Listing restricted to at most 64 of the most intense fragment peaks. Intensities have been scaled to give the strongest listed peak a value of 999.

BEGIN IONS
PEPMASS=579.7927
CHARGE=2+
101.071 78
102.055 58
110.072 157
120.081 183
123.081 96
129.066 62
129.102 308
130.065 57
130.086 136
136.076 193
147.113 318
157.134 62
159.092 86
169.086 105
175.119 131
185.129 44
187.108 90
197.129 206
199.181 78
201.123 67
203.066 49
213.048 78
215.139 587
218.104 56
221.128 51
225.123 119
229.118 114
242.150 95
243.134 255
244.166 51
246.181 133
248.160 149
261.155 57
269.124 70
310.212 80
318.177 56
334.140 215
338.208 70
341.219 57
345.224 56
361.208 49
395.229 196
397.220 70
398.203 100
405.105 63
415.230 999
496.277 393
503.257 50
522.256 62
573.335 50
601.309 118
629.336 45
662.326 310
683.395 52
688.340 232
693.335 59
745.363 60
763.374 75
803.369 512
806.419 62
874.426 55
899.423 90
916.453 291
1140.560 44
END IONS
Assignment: ELIDSWPGNK, near certain
Molecular formula: C52H79N13O17; Calculated monoisotopic mass: 1157.5717 Da; Precursor mass error: -0.7 ppm; Order not shown by the fragments: E1-L2
Annotated peaks: y4 = 415.230; a2 = 215.139; y7 = 803.369; y1 = 147.113; y1-H2O = 129.102; y8 = 916.453; b2 = 243.134; y6 = 688.340; y1-NH3 = 130.086; b2-H2O = 225.123; y5 = 601.309; int ID = 229.118; y4-NH3 = 398.203; y8-NH3 = 899.423; imm(W) = 159.092; y4-H2O = 397.220; b3-H2O = 338.208; int PGN = 269.124; int ID-CO = 201.123; a1 = 102.055; y2 = 261.155; y3 = 318.177; int DS = 203.066

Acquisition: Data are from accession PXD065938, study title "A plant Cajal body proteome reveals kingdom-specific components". Organism: Nicotiana benthamiana. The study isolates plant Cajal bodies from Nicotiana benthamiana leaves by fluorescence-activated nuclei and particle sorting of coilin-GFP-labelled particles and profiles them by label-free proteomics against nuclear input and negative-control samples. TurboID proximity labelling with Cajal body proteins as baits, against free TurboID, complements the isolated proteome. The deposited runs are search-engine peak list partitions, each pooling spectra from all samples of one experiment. Conditions of this sample: material: leaf; extract: streptavidin-enriched biotinylated proteins; treatment: biotin labelling; method: Q Exactive HF, top7; pooled peak list. The peptides come from proteins digested with trypsin. Fragment peaks have been charge-reduced to 1+ wherever their charge could be determined.